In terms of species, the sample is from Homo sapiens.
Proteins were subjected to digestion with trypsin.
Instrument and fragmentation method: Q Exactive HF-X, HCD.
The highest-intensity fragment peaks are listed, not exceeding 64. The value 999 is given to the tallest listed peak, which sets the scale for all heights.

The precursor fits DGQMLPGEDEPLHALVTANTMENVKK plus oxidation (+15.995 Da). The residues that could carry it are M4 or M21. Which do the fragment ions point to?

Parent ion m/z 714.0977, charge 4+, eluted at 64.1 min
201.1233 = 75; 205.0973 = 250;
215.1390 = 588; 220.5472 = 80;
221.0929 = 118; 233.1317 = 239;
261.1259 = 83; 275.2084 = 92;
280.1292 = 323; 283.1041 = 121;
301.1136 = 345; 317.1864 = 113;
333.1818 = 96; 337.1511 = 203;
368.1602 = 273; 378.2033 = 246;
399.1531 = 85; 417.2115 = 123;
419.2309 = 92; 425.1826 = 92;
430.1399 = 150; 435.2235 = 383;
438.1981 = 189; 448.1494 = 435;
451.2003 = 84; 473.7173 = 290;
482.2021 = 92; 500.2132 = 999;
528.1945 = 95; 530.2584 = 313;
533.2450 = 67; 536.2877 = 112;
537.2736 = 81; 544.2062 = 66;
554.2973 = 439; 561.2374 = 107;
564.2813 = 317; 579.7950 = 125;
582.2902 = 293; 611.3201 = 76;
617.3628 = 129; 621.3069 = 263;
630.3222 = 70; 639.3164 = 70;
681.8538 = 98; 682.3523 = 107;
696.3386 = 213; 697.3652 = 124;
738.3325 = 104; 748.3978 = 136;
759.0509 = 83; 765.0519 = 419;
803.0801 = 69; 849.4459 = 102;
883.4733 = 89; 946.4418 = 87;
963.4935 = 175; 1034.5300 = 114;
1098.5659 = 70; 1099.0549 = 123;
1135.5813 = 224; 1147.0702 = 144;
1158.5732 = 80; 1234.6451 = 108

Looking at b4 at 448.1494, y21³⁺ at 765.0519 and y10 at 1135.5813, the match is with M4, not with M21. Answer: M4 (DGQM[Oxidation]LPGEDEPLHALVTANTMENVKK).

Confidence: secure
Assigned peaks: 448.1494 b4, 765.0519 y21³⁺, 301.1136 b3, 1135.5813 y10, 963.4935 y8, 430.1399 b4-H2O, 1147.0702 y21²⁺, 748.3978 y6, 617.3628 y5, 283.1041 b3-H2O, 1034.5300 y9, 1234.6451 y11, 561.2374 b5, 849.4459 y7, 528.1945 int(PGEDE), 275.2084 y2, 883.4733 y16²⁺, 399.1531 int(PGED), 1098.5659 y20²⁺, 544.2062 b5-NH3